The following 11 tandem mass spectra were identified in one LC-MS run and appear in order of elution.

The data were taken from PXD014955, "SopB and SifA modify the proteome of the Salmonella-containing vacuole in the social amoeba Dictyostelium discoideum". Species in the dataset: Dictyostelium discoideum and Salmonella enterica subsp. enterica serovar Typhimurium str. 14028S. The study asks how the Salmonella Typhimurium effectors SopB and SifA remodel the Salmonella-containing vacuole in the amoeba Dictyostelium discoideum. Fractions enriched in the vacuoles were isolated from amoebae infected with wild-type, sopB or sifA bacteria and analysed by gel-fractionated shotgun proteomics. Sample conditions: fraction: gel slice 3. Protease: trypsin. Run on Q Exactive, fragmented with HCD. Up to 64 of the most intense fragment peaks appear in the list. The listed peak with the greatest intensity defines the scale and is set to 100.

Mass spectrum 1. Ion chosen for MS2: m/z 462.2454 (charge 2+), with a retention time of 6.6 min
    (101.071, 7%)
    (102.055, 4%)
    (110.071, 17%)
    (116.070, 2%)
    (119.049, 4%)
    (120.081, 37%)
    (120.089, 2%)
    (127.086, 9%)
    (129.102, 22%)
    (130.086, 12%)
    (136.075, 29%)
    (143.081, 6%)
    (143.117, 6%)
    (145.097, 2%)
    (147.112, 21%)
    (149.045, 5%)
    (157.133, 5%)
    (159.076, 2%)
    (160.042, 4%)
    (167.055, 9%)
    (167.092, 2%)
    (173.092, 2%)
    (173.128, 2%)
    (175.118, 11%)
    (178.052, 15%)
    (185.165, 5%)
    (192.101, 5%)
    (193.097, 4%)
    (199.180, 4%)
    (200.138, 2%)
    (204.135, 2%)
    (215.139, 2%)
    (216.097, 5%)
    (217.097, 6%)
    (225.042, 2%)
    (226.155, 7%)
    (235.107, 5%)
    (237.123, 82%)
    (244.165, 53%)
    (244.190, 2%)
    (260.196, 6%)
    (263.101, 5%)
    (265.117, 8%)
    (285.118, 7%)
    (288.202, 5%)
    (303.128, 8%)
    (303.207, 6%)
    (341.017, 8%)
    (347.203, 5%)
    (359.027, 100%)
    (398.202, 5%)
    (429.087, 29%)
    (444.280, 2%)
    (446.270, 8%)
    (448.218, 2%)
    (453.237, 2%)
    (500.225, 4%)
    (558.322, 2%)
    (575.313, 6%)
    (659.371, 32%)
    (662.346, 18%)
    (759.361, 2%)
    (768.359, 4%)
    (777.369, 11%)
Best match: TYTNSIPK
Reliability: 0.99
Modified residues: none
Chemical formula: C41H66N10O14
Protein: Uncharacterized protein (DDB_G0284169, Q54Q29)
Protein's organism: Dictyostelium discoideum
What each peak is:
  147.112 y1
  244.165 y2
  444.280 y4
  558.322 y5
  659.371 y6
  265.117 b2
  777.369 b7
  129.102 y1-H2O
  130.086 y1-NH3
  226.155 y2-H2O
  759.361 b7-H2O
  237.123 a2
  453.237 p-H2O^2
  285.118 TNS-H2O internal
  303.128 TNS internal
  136.075 Y immonium

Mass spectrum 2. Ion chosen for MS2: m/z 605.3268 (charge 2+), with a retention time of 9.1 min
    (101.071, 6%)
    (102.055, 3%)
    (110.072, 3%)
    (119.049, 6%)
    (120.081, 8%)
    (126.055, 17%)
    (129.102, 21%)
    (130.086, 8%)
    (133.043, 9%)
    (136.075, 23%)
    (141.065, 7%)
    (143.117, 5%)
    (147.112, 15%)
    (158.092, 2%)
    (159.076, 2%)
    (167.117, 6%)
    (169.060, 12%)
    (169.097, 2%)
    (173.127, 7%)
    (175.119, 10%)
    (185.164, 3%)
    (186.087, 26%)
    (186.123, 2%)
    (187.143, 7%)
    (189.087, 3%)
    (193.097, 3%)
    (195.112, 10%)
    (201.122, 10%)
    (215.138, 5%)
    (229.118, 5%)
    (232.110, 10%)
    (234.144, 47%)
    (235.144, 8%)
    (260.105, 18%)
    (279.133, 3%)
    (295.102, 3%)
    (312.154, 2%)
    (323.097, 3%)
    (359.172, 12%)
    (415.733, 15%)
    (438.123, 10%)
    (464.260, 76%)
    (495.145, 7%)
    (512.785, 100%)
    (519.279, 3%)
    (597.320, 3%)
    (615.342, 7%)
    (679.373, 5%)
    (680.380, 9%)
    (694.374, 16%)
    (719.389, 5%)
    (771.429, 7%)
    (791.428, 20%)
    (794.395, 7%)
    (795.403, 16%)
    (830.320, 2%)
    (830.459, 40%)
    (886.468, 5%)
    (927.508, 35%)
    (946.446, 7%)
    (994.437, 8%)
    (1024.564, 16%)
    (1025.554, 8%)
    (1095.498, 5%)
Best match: ANPPPGTLIDSK
Reliability: 0.90
Modified residues: none
Chemical formula: C53H88N14O18
Protein: Argonaut-like protein (agnA, Q7KWS3)
Protein's organism: Dictyostelium discoideum
What each peak is:
  147.112 y1
  234.144 y2
  830.459 y8
  415.733 y8^2
  927.508 y9
  464.260 y9^2
  1024.564 y10
  512.785 y10^2
  186.087 b2
  129.102 y1-H2O
  130.086 y1-NH3
  169.060 b2-NH3
  158.092 a2
  141.065 GT-H2O internal
  159.076 GT internal
  167.117 PP-CO internal
  187.143 TL-CO internal
  195.112 PP internal
  201.122 ID-CO internal
  215.138 TL internal
  229.118 ID internal
  597.320 PGTLID internal

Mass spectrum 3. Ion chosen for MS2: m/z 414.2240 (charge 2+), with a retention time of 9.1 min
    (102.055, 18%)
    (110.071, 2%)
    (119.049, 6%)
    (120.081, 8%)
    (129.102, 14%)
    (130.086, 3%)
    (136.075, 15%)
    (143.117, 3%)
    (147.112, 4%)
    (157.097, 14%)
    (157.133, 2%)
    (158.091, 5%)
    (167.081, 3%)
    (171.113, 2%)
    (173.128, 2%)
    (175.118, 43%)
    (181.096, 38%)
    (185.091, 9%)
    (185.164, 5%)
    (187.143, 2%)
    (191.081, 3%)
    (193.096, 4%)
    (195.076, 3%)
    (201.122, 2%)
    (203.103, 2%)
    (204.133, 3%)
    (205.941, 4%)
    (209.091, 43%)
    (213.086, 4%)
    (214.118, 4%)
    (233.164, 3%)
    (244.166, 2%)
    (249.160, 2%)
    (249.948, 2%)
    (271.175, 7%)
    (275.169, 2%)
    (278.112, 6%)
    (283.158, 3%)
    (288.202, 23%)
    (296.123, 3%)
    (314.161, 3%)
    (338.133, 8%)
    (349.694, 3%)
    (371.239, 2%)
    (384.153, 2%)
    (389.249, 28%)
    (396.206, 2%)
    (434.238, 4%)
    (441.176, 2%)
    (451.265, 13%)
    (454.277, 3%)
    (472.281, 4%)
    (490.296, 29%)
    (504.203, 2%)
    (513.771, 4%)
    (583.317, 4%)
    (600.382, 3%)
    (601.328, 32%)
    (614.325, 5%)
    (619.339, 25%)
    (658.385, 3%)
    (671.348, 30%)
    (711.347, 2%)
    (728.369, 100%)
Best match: VGGYYLR
Reliability: 0.99
Modified residues: none
Chemical formula: C39H58N10O10
Protein: J domain-containing protein (dnajc13, Q54LZ3)
Protein's organism: Dictyostelium discoideum
What each peak is:
  175.118 y1
  288.202 y2
  451.265 y3
  614.325 y4
  671.348 y5
  728.369 y6
  157.097 b2
  214.118 b3
  158.091 y1-NH3
  271.175 y2-NH3
  434.238 y3-NH3
  711.347 y6-NH3
  129.102 a2
  278.112 GGY internal
  384.153 GYY internal
  441.176 GGYY internal
  136.075 Y immonium

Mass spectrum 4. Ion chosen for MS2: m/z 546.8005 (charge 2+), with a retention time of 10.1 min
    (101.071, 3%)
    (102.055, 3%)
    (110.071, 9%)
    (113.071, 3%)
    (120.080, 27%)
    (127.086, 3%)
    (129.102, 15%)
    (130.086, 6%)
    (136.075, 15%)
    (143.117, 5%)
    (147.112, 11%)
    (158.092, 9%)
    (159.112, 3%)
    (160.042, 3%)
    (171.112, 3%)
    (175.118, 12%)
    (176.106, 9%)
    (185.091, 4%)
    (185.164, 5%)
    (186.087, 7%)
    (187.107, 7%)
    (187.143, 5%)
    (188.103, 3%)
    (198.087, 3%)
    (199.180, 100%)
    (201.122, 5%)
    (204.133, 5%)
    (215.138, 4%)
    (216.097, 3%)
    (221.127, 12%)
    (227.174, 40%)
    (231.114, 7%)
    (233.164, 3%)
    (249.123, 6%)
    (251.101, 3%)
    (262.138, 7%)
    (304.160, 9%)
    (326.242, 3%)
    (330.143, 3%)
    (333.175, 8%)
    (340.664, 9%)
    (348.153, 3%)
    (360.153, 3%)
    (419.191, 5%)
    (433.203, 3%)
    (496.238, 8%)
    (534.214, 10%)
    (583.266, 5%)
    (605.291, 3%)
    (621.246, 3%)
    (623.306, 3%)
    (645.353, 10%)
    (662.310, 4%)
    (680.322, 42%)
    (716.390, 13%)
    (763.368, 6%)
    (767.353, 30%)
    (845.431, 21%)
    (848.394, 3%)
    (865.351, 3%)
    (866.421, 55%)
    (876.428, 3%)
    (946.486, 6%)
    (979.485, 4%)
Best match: LIVSPSYADK
Reliability: 0.99
Modified residues: none
Chemical formula: C50H81N11O16
Protein: AP-1 complex subunit gamma (ap1g1, Q8I8U2)
Protein's organism: Dictyostelium discoideum
What each peak is:
  147.112 y1
  262.138 y2
  333.175 y3
  496.238 y4
  583.266 y5
  680.322 y6
  340.664 y6^2
  767.353 y7
  866.421 y8
  227.174 b2
  326.242 b3
  946.486 b9
  129.102 y1-H2O
  130.086 y1-NH3
  662.310 y6-H2O
  199.180 a2
  159.112 VS-CO internal
  185.091 SP internal
  187.107 VS internal
  251.101 SY internal
  330.143 PSY-H2O internal
  348.153 PSY internal
  419.191 PSYA internal
  534.214 PSYAD internal
  136.075 Y immonium

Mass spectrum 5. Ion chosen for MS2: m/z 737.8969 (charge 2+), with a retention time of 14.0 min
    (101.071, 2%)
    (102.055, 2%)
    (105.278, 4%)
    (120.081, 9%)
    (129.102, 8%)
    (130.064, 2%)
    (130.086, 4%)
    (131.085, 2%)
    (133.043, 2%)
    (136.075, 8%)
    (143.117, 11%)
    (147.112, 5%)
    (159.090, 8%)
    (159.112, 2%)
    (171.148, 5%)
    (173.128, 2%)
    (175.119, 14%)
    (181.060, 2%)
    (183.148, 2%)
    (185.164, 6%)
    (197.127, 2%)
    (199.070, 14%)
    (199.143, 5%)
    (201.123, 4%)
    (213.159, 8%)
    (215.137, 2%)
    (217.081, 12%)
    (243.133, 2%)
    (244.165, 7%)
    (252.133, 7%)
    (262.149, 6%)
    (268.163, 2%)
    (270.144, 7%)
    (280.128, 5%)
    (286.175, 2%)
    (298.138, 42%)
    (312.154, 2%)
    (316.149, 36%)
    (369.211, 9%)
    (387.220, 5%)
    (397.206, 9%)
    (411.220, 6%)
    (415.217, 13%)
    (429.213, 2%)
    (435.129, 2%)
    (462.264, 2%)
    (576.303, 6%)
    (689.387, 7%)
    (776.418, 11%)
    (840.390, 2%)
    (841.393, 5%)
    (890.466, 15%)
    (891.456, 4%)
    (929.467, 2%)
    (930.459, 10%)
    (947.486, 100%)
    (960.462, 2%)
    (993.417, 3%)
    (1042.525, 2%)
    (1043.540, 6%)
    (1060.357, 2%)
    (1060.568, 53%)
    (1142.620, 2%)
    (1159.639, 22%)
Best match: ESVVLGNSLNSLSR
Reliability: 0.99
Modified residues: none
Chemical formula: C61H107N19O23
Protein: N-acetyltransferase, non-catalytic subunit (DDB_G0293234, Q54C34)
Protein's organism: Dictyostelium discoideum
What each peak is:
  175.119 y1
  262.149 y2
  462.264 y4
  576.303 y5
  689.387 y6
  776.418 y7
  890.466 y8
  947.486 y9
  1060.568 y10
  1159.639 y11
  217.081 b2
  316.149 b3
  415.217 b4
  929.467 y9-H2O
  930.459 y9-NH3
  1043.540 y10-NH3
  1142.620 y11-NH3
  199.070 b2-H2O
  298.138 b3-H2O
  397.206 b4-H2O
  102.055 a1
  387.220 a4
  171.148 VV-CO internal
  173.128 SL-CO internal
  185.164 VL-CO internal
  199.143 VV internal
  201.123 SL internal
  213.159 VL internal
  268.163 SVV-H2O internal
  286.175 SVV internal

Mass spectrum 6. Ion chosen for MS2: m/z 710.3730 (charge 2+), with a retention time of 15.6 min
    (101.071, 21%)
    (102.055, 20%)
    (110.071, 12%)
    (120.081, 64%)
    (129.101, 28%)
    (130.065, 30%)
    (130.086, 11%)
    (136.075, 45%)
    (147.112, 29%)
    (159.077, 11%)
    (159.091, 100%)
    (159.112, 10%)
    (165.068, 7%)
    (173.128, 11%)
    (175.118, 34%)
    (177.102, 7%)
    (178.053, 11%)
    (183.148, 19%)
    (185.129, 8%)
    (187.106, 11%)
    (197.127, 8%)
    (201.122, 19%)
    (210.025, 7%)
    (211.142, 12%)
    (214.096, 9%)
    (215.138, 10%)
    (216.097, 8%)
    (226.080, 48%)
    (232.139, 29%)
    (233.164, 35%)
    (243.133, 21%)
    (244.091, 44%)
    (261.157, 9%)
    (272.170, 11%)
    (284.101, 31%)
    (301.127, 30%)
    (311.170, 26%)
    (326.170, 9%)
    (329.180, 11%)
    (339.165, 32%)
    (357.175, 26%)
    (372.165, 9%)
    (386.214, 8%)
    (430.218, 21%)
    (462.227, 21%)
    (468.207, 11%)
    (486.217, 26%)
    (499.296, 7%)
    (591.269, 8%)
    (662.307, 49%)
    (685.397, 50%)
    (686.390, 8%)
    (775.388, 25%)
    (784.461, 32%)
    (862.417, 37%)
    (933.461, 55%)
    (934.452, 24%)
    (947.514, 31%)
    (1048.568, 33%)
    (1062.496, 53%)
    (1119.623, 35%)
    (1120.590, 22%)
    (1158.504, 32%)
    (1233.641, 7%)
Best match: WNATYVSVLNPR
Reliability: 0.99
Modified residues: none
Chemical formula: C65H98N18O18
Protein: PH domain-containing protein (DDB_G0271552, Q86JG3)
Protein's organism: Dictyostelium discoideum
What each peak is:
  175.118 y1
  272.170 y2
  386.214 y3
  499.296 y4
  685.397 y6
  784.461 y7
  947.514 y8
  1048.568 y9
  1119.623 y10
  1233.641 y11
  301.127 b2
  372.165 b3
  284.101 b2-NH3
  136.075 Y immonium
  159.091 W immonium

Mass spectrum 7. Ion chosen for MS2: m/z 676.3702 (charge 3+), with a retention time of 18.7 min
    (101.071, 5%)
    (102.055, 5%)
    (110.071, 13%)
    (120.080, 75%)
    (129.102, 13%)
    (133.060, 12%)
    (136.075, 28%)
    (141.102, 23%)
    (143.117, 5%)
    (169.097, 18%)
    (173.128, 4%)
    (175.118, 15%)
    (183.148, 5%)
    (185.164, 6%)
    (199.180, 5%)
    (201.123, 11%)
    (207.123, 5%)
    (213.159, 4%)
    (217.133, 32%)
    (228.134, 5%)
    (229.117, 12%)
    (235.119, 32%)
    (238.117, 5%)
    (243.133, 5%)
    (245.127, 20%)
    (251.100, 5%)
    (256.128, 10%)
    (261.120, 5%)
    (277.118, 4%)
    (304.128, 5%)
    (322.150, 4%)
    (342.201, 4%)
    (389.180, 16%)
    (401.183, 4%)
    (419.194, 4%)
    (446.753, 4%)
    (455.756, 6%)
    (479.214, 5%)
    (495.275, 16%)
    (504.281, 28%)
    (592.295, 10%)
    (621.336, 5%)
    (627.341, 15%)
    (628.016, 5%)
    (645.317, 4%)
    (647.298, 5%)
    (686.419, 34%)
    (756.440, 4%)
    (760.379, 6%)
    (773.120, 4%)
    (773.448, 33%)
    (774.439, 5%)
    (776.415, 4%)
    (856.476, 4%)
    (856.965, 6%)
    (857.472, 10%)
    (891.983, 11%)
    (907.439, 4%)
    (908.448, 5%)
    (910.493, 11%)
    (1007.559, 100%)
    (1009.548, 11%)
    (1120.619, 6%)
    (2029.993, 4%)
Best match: FPASYVELLPHSPSTLLR
Reliability: 0.90
Modified residues: none
Chemical formula: C95H147N23O26
Protein: Rho GTPase-activating protein gacJJ (gacJJ, Q54FG5)
Protein's organism: Dictyostelium discoideum
What each peak is:
  175.118 y1
  686.419 y6
  773.448 y7
  910.493 y8
  455.756 y8^2
  1007.559 y9
  504.281 y9^2
  856.476 y15^2
  891.983 y16^2
  627.341 y17^3
  245.127 b2
  907.439 b8
  446.753 y8-H2O^2
  495.275 y9-H2O^2
  217.133 a2
  141.102 PA-CO internal
  169.097 PA internal
  201.123 VE-CO internal
  207.123 PH-CO internal
  229.117 VE internal
  235.119 PH internal
  238.117 PAS-H2O internal
  243.133 EL internal
  251.100 SY internal
  256.128 PAS internal
  322.150 PHS internal
  342.201 VEL internal
  479.214 SYVE internal
  647.298 PASYVE internal
  102.055 E immonium
  110.071 H immonium
  120.080 F immonium
  136.075 Y immonium

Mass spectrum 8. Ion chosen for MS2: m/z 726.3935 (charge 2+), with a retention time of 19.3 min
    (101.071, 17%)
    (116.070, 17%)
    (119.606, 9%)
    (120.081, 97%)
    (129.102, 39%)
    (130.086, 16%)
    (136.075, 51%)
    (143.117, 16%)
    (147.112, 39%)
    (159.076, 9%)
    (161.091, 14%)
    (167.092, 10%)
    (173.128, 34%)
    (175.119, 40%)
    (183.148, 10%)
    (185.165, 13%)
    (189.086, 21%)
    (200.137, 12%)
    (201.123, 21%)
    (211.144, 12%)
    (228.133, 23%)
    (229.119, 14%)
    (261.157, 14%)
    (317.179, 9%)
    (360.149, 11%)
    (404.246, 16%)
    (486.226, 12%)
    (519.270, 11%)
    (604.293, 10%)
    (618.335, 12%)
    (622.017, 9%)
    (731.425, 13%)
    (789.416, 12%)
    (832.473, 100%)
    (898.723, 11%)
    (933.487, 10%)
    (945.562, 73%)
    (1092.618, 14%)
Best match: STGNFLTLVDSVAK
Reliability: 0.99
Modified residues: none
Chemical formula: C64H106N16O22
Protein: Leucine--tRNA ligase, cytoplasmic (leuS, Q54N83)
Protein's organism: Dictyostelium discoideum
What each peak is:
  147.112 y1
  404.246 y4
  519.270 y5
  618.335 y6
  731.425 y7
  832.473 y8
  945.562 y9
  1092.618 y10
  189.086 b2
  360.149 b4
  933.487 b9
  129.102 y1-H2O
  130.086 y1-NH3
  200.137 y2-H2O
  201.123 y2-NH3
  161.091 a2
  159.076 TG internal
  261.157 FL internal
  120.081 F immonium

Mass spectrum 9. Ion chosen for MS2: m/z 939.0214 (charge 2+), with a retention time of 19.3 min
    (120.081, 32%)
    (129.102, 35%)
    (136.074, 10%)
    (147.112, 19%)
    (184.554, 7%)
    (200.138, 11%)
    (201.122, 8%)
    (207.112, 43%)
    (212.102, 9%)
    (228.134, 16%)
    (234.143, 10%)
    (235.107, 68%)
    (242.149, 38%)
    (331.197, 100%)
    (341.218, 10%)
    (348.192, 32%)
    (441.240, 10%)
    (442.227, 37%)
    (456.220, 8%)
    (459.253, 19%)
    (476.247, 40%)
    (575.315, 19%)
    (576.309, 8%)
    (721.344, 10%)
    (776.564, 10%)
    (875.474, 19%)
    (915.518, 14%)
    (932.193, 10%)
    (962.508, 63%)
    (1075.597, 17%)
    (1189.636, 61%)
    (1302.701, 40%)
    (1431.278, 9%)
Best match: SFIQVLNLSTTTIQPSK
Reliability: 0.99
Modified residues: none
Chemical formula: C84H141N21O27
Protein: WD40 repeat-containing protein (wdr75, Q55EH5)
Protein's organism: Dictyostelium discoideum
What each peak is:
  147.112 y1
  234.143 y2
  331.197 y3
  459.253 y4
  875.474 y8
  962.508 y9
  1075.597 y10
  1189.636 y11
  235.107 b2
  348.192 b3
  476.247 b4
  575.315 b5
  915.518 b8
  129.102 y1-H2O
  441.240 y4-H2O
  442.227 y4-NH3
  207.112 a2
  200.138 QV-CO internal
  201.122 LS internal
  228.134 QV internal
  242.149 IQ internal
  341.218 IQV internal
  120.081 F immonium

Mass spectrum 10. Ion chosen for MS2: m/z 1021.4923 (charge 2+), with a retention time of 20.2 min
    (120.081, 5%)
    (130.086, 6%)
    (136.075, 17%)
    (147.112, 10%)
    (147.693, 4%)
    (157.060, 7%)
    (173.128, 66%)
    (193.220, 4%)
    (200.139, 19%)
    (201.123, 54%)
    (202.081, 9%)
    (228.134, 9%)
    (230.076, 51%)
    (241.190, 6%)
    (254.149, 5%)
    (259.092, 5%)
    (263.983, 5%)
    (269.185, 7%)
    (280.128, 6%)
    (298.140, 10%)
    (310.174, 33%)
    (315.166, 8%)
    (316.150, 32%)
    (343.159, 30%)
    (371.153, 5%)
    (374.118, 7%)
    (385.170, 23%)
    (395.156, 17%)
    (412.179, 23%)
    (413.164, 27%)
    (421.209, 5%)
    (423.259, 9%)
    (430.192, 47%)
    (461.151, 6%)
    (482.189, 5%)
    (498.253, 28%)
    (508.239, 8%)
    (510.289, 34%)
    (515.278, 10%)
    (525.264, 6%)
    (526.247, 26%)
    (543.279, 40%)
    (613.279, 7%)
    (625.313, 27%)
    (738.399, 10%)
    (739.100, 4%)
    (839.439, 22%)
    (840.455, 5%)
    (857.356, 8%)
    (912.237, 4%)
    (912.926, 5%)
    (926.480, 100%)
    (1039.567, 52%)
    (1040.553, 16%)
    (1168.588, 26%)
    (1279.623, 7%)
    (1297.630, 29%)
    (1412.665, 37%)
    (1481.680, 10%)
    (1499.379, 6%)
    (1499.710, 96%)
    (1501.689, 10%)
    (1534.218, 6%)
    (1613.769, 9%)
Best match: SLDNLSDEEISTLDSLYK
Reliability: 0.99
Modified residues: none
Chemical formula: C87H140N20O36
Protein: Tetratricopeptide-like helical domain-containing protein (DDB_G0275075, Q869X1)
Protein's organism: Dictyostelium discoideum
What each peak is:
  147.112 y1
  310.174 y2
  423.259 y3
  510.289 y4
  625.313 y5
  738.399 y6
  839.439 y7
  926.480 y8
  1039.567 y9
  1168.588 y10
  1297.630 y11
  1412.665 y12
  1499.710 y13
  201.123 b2
  316.150 b3
  430.192 b4
  543.279 b5
  130.086 y1-NH3
  1279.623 y11-H2O
  1481.680 y13-H2O
  912.926 y16-NH3^2
  298.140 b3-H2O
  412.179 b4-H2O
  413.164 b4-NH3
  525.264 b5-H2O
  526.247 b5-NH3
  613.279 b6-NH3
  857.356 b8-NH3
  173.128 a2
  515.278 a5
  200.139 NL-CO internal
  202.081 DN-CO internal
  228.134 NL internal
  230.076 DN internal
  259.092 EE internal
  315.166 NLS internal
  343.159 LDN internal
  374.118 DEE internal
  461.151 SDEE internal
  136.075 Y immonium

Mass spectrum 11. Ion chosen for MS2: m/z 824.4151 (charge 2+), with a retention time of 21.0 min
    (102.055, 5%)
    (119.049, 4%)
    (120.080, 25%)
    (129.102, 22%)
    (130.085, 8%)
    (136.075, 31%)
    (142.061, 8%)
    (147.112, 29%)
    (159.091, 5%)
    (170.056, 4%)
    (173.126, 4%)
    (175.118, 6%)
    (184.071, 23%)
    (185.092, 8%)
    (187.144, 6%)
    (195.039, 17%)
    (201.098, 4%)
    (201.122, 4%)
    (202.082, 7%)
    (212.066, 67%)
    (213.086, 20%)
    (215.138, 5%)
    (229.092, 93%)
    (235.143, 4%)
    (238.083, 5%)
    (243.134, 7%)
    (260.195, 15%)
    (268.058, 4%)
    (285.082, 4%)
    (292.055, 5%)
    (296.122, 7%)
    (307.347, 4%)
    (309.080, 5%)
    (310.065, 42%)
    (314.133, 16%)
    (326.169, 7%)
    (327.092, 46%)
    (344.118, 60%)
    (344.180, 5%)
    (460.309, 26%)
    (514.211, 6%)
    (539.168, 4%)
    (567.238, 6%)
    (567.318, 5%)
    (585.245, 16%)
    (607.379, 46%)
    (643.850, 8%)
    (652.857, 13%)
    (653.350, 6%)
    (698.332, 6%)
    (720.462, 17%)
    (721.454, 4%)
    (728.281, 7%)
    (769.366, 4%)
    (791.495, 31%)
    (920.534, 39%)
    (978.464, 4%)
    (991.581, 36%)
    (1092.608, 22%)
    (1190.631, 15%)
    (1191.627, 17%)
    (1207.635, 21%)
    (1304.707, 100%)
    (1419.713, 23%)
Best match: NNDPDTAEAIFSLIK
Reliability: 0.99
Modified residues: none
Chemical formula: C72H114N18O26
Protein: Tetratricopeptide-like helical domain-containing protein (DDB_G0275075, Q869X1)
Protein's organism: Dictyostelium discoideum
What each peak is:
  147.112 y1
  260.195 y2
  460.309 y4
  607.379 y5
  720.462 y6
  791.495 y7
  920.534 y8
  991.581 y9
  1207.635 y11
  1304.707 y12
  652.857 y12^2
  1419.713 y13
  229.092 b2
  344.118 b3
  728.281 b7
  129.102 y1-H2O
  130.085 y1-NH3
  1190.631 y11-NH3
  643.850 y12-H2O^2
  212.066 b2-NH3
  327.092 b3-NH3
  539.168 b5-NH3
  201.098 a2
  173.126 SL-CO internal
  185.092 DP-CO internal
  201.122 SL internal
  213.086 DP internal
  296.122 PDT-H2O internal
  314.133 PDT internal
  514.211 PDTAE internal
  585.245 PDTAEA internal
  102.055 E immonium
  120.080 F immonium
  1191.627 y11-NH3 M+1